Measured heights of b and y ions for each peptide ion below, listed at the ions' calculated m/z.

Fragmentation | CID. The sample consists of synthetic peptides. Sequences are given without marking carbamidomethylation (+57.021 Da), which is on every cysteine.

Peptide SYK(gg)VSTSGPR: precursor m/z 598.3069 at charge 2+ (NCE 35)
251.10 | 2 [b2]
272.17 | 5 [y2]
329.19 | 12 [y3]
416.23 | 17 [y4]
434.21 | 2 [b7^2+]
473.26 | 90 [y8^2+]
493.24 | 70 [b3]
517.27 | 15 [y5]
554.79 | 8 [y9^2+]
592.31 | 10 [b4]
604.30 | 61 [y6]
679.34 | 6 [b5]
703.37 | 100 [y7]
780.39 | 5 [b6]
867.42 | 7 [b7]
924.44 | 3 [b8]
945.51 | 13 [y8]

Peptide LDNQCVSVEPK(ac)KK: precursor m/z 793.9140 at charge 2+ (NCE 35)
275.21 | 4 [y2]
343.16 | 3 [b3]
385.74 | 1 [y6^2+]
445.31 | 3 [y3]
471.22 | 7 [b4]
542.37 | 100 [y4]
558.81 | 5 [y9^2+]
622.84 | 9 [y10^2+]
631.25 | 9 [b5]
671.41 | 52 [y5]
679.86 | 82 [y11^2+]
720.86 | 1 [b12^2+]
730.32 | 17 [b6]
737.37 | 17 [y12^2+]
770.48 | 17 [y6]
817.35 | 4 [b7]
857.51 | 91 [y7]
916.42 | 5 [b8]
956.58 | 37 [y8]
1045.46 | 15 [b9]
1116.61 | 36 [y9]
1244.67 | 3 [y10]
1312.62 | 4 [b11]
1440.72 | 3 [b12]

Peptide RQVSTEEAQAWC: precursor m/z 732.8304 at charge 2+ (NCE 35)
285.17 | 2 [b2]
365.13 | 38 [y2]
384.24 | 6 [b3]
436.16 | 19 [y3]
451.22 | 1 [b8^2+]
471.27 | 4 [b4]
515.25 | 7 [b9^2+]
550.77 | 33 [b10^2+]
564.22 | 11 [y4]
572.32 | 5 [b5]
635.26 | 21 [y5]
643.81 | 70 [b11^2+]
701.36 | 18 [b6]
764.30 | 6 [y6]
830.40 | 17 [b7]
893.35 | 3 [y7]
901.44 | 26 [b8]
994.39 | 3 [y8]
1029.50 | 66 [b9]
1081.43 | 6 [y9]
1100.53 | 100 [b10]
1180.49 | 2 [y10]
1286.61 | 48 [b11]

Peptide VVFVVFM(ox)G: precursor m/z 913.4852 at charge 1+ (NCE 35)
346.21 | 16 [b3]
370.14 | 14 [y3]
445.28 | 35 [b4]
469.21 | 20 [y4]
544.35 | 51 [b5]
568.28 | 15 [y5]
691.42 | 72 [b6]
715.35 | 30 [y6]
814.42 | 33 [y7]
838.45 | 100 [b7]

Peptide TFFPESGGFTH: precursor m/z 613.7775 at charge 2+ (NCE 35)
249.12 | 34 [b2]
257.12 | 2 [y2]
396.19 | 29 [b3]
416.19 | 10 [y8^2+]
461.21 | 1 [y4]
489.72 | 86 [y9^2+]
493.24 | 1 [b4]
518.24 | 4 [y5]
605.27 | 10 [y6]
709.32 | 2 [b6]
734.31 | 2 [y7]
831.36 | 100 [y8]
970.43 | 1 [b9]
978.43 | 38 [y9]
1071.48 | 5 [b10]

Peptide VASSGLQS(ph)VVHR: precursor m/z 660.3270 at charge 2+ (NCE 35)
258.14 | 12 [b3]
312.18 | 42 [y2]
345.18 | 6 [b4]
402.20 | 6 [b5]
403.19 | 11 [y6^2+]
411.25 | 54 [y3]
459.73 | 9 [y7^2+]
488.24 | 19 [y8^2+]
510.31 | 37 [y4]
515.28 | 19 [b6]
531.76 | 50 [y9^2+]
573.27 | 22 [b11^2+]
575.27 | 100 [y10^2+]
643.34 | 94 [b7]
677.31 | 26 [y5]
805.37 | 10 [y6]
810.34 | 2 [b8]
909.41 | 4 [b9]
918.46 | 10 [y7]
975.48 | 18 [y8]
1008.48 | 6 [b10]
1062.51 | 9 [y9]
1145.54 | 18 [b11]
1149.54 | 4 [y10]

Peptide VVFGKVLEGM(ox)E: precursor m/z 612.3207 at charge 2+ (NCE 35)
199.14 | 10 [b2]
295.10 | 5 [y2]
315.70 | 6 [b6^2+]
346.21 | 4 [b3]
352.12 | 37 [y3]
372.24 | 1 [b7^2+]
403.23 | 3 [b4]
411.21 | 2 [y7^2+]
436.77 | 2 [b8^2+]
439.72 | 2 [y8^2+]
465.28 | 8 [b9^2+]
481.16 | 41 [y4]
513.25 | 100 [y9^2+]
531.33 | 10 [b5]
538.79 | 32 [b10^2+]
562.79 | 13 [y10^2+]
594.24 | 71 [y5]
630.40 | 12 [b6]
693.31 | 8 [y6]
743.48 | 66 [b7]
821.41 | 4 [y7]
872.52 | 82 [b8]
878.43 | 21 [y8]
929.55 | 6 [b9]
1025.50 | 69 [y9]
1076.58 | 11 [b10]
1124.57 | 1 [y10]

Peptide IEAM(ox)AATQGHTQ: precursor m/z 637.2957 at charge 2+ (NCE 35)
243.13 | 20 [b2]
248.12 | 8 [y2]
314.17 | 12 [b3]
385.18 | 12 [y3]
407.20 | 4 [y8^2+]
442.20 | 47 [y4]
461.21 | 20 [b4]
480.71 | 6 [y9^2+]
516.23 | 100 [y10^2+]
532.24 | 20 [b5]
564.26 | 24 [b11^2+]
570.26 | 35 [y5]
580.75 | 12 [y11^2+]
603.28 | 41 [b6]
671.31 | 90 [y6]
704.33 | 12 [b7]
742.35 | 57 [y7]
813.38 | 63 [y8]
832.39 | 25 [b8]
889.41 | 8 [b9]
960.42 | 24 [y9]
1026.47 | 16 [b10]
1031.46 | 53 [y10]
1127.52 | 18 [b11]